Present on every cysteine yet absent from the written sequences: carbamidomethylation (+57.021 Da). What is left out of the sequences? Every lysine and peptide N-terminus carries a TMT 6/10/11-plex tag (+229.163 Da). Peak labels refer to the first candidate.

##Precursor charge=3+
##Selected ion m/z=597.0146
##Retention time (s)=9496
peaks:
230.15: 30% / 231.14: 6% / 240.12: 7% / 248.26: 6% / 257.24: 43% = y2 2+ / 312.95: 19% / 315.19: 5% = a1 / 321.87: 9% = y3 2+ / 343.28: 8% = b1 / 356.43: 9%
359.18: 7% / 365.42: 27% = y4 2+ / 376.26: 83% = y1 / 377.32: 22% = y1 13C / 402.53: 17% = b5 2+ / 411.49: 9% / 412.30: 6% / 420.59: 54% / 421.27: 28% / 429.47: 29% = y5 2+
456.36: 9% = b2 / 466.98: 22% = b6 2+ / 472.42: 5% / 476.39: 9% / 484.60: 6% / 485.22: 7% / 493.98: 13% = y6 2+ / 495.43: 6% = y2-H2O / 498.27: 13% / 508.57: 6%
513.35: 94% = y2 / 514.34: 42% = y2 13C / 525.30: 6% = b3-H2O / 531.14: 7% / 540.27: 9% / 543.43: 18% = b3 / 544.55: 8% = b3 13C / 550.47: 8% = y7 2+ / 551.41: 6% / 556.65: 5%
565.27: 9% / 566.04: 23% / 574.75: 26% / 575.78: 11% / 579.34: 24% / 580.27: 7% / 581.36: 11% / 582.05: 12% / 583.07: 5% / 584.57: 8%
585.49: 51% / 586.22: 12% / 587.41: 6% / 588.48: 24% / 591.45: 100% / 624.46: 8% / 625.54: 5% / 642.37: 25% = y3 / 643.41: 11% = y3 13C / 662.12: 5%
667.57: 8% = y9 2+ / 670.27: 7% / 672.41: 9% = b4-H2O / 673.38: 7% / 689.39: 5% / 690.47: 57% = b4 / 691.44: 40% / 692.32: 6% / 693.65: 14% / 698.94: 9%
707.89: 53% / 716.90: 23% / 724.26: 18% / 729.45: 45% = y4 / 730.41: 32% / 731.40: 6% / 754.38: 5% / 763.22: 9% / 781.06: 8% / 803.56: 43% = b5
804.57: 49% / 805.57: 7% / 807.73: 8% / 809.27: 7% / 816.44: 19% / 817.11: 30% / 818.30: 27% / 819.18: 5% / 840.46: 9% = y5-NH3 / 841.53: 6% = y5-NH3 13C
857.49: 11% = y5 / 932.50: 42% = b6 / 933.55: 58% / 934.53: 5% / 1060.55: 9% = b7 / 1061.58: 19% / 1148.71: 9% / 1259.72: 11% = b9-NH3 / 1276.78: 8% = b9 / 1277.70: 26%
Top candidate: LLSFLEQSEHK
Match confidence: firm, 99%
Molecular formula: C76[13C]8H135N17[15N]2O23 | Calculated monoisotopic mass: 1788.0187 Da | Bonds covered: 10 of 10 | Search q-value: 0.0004 | Protein's organism: Homo sapiens | Precursor neutral mass: 1788.022 Da | Stretches of unproven order: none

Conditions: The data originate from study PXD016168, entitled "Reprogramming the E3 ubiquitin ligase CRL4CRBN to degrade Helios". Biological source: Homo sapiens. Recorded for this sample: run type: fraction series; strain: Jurkat; material: cells; health: T-cell acute lymphoblastic leukemia cell line; time: 4 hours; tmt channels: vehicle (DMSO) x3, ALV1 1 µM, ALV2 1 µM; fraction: 2. Digestion: trypsin. Instrument = Orbitrap Fusion Lumos; fragmentation = CID. Fragment tolerance: 0.5 m/z.